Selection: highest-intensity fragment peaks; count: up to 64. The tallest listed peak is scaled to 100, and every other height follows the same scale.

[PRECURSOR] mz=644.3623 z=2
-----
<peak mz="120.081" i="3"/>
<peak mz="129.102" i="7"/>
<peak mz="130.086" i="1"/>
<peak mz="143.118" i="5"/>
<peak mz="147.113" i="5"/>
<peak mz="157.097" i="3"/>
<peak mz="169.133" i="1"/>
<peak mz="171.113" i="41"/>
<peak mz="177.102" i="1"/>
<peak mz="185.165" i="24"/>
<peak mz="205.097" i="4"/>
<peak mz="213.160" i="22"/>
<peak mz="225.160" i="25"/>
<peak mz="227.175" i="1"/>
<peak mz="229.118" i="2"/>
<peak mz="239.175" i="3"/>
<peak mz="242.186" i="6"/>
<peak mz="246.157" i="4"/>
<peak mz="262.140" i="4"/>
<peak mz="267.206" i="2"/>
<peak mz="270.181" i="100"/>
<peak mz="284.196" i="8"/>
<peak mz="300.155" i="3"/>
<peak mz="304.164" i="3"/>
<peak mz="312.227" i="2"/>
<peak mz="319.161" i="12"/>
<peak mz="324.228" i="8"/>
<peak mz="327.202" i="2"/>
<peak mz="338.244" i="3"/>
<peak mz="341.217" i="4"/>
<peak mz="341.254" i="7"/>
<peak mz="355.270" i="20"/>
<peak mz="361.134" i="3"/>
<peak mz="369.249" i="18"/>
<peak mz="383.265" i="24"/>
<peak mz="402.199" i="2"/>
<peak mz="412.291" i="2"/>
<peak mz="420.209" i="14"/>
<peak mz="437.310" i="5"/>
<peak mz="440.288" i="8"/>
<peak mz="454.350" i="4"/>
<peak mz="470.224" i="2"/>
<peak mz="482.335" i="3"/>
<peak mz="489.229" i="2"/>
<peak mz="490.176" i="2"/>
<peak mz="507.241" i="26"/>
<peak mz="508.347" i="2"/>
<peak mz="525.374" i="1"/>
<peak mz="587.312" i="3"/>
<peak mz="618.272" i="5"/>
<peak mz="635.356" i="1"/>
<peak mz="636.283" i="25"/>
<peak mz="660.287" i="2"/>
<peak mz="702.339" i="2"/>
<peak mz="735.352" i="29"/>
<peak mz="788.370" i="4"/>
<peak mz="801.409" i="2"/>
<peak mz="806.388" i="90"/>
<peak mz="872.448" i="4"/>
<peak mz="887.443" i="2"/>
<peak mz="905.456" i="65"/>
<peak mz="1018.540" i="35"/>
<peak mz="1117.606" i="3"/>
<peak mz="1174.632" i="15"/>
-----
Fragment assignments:
y(1) +K 147.11
y(2) +D 262.14
y(3) +G 319.16
y(4) +T 420.21
y(5) +S 507.24
y(6) +E 636.28
y(7) +V 735.35
y(8) +A 806.39
y(9) +V 905.46
y(10) +L 1018.54
y(11) +V 1117.61
y(12) +G 1174.63
b(2) +IG 171.11
b(3) +V 270.18
b(4) +L 383.27
b(5) +V 482.34
y(1)-H2O 129.10
y(1)-NH3 130.09
y(4)-H2O 402.20
y(5)-H2O 489.23
y(6)-H2O 618.27
y(9)-H2O 887.44
a(2) 143.12
a(3) 242.19
a(4) 355.27
p-H2O^2+ 635.36
internal-GV 157.10
internal-VL-CO 185.17
internal-VL 213.16
internal-VE 229.12
internal-LVA 284.20
internal-AVE 300.16
internal-VLV 312.23
internal-STGD 361.13
internal-GVLV 369.25
Rank 1: IGVLVAVESTGDK
Chance of being right: 0.99
Chemical formula: C56H98N14O20; Theoretical neutral mass: 1286.7082 Da; Precursor mass error: +1.4 ppm; Explained intensity: 85%; Cleavages seen: 12 of 12; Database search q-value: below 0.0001; Order not fixed by the main ion series: none

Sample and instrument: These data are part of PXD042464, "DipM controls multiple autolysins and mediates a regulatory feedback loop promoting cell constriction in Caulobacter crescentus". Biological source: Caulobacter vibrioides. Formaldehyde-crosslinked cells grown in M2G with xylose were lysed (French press, Triton X-100), anti-FLAG magnetic bead pull-down, on-bead trypsin digestion, C18 cleanup, LC-MS/MS on Q Exactive Plus. Recorded for this sample: strain: NA1000 derivative; material: cells; extract: anti-FLAG co-immunoprecipitation after formaldehyde crosslinking. Digestion protease: trypsin. Instrument and fragmentation method: Q Exactive Plus, HCD.